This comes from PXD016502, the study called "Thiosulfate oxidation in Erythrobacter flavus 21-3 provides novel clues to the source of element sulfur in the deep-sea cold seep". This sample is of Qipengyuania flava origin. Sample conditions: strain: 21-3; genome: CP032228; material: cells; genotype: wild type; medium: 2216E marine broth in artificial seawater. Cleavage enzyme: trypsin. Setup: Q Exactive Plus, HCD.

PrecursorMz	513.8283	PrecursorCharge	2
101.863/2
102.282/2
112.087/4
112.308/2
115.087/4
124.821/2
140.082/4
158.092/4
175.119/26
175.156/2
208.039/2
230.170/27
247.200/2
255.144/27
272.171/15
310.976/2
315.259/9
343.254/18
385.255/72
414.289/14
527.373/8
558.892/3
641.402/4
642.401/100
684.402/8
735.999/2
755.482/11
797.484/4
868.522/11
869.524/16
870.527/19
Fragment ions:
175.119  y1+ +R
272.171  y2+ +P
385.255  y3+ +L
684.402  y6+ +ALD
343.254  b1+ +(+229.16)-L
414.289  b2+ +A
527.373  b3+ +L
642.401  b4+ +D
755.482  b5+ +L
158.092  y1-NH3+
255.144  y2-NH3+
315.259  a1+
112.087  imm. R-NH3
230.170  tag ion
Top candidate: (+229.16)-LALDLPR, 0.99
Mods: a TMT 6/10/11-plex tag on the N-terminus
Elemental formula: C44[13C]4H84N11[15N]O12
Monoisotopic mass: 1025.6436 Da
Precursor mass error: -1.5 ppm
Observed mass: 1025.642 Da
Residues the ladder does not order: none